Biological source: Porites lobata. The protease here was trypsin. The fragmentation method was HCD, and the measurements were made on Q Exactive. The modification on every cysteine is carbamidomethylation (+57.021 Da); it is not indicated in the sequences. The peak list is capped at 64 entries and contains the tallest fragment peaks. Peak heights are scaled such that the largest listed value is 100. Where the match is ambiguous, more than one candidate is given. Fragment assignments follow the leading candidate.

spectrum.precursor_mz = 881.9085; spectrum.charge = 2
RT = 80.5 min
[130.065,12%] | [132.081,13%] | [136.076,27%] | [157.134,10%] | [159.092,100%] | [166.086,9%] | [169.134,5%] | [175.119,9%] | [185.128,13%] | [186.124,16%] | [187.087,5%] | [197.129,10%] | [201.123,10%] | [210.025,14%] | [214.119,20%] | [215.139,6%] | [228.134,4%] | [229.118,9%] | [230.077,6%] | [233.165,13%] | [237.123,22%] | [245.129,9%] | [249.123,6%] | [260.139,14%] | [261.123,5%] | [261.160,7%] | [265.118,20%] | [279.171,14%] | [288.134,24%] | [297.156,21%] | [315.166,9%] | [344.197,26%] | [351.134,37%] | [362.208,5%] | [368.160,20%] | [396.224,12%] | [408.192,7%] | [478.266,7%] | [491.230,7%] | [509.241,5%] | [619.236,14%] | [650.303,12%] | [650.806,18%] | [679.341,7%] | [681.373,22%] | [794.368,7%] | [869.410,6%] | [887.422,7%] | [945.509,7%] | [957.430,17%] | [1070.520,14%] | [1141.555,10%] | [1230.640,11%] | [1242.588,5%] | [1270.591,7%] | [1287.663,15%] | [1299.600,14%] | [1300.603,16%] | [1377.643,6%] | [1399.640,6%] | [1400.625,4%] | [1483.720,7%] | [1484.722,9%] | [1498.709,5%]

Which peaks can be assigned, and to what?
y1 at 175.119, y5 at 679.341, y6 at 794.368, y7 at 957.430, y8 at 1070.520, y9 at 1141.555, y10 at 1270.591, y11 at 1399.640, y12 at 1498.709, b2 at 265.118, a2 at 237.123, immonium Y at 136.076

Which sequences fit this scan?
TYVEEAIYDEFVER - near certain, 99%

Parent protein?
Aldehyde dehydrogenase domain-containing protein (PLOB_00021531, A0ABN8NKE3), residues 338 to 351.

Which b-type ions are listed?
b2.

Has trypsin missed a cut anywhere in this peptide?
Missed cleavages: none.